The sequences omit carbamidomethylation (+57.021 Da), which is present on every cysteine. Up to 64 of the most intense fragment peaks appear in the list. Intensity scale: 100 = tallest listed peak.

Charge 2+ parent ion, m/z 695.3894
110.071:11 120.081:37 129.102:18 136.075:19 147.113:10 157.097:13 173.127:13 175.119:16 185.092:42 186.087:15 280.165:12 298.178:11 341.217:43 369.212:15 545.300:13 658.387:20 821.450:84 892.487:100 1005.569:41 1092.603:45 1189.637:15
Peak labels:
- 175.119: y1
- 545.300: y4
- 658.387: y5
- 821.450: y6
- 892.487: y7
- 1005.569: y8
- 1092.603: y9
- 298.178: b3
- 280.165: b3-H2O
- 173.127: a2
- 157.097: SP-CO internal
- 185.092: SP internal
- 369.212: PSLA internal
- 136.075: immonium Y
Peptide call: ISPSLAYLEQIR
Certainty: almost certain
Chemical formula: C63H104N16O19; Mass error: -1.5 ppm; Explained intensity: 75%; Bond coverage: 7 of 11; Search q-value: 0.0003

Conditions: Cleavage enzyme: trypsin. Acquisition was done on Q Exactive.